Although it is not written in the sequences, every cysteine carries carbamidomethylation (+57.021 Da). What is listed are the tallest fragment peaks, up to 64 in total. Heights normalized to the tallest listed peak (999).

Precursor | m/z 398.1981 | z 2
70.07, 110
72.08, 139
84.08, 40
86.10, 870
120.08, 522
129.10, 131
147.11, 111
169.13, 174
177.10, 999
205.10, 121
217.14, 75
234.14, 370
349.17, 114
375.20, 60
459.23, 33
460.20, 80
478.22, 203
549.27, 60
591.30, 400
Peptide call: GFIEDSK
Reliability: possible, 50%
Alternatives: GFLEDSK (possible, 50%)
The I/L forms fit the peaks equally well.
Peak labels, taking the likeliest candidate: 84.08 is imm K-NH3, 86.10 is imm L/I, 120.08 is imm F, 129.10 is y1-H2O, 147.11 is y1, 177.10 is a2, 205.10 is b2, 234.14 is y2, 349.17 is y3, 460.20 is y4-H2O, 478.22 is y4, 591.30 is y5

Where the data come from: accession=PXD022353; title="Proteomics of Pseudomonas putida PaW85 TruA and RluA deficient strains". The analysed material came from Pseudomonas putida KT2440. Protease for the digest: trypsin. The experiment used LTQ Orbitrap XL as its mass spectrometer.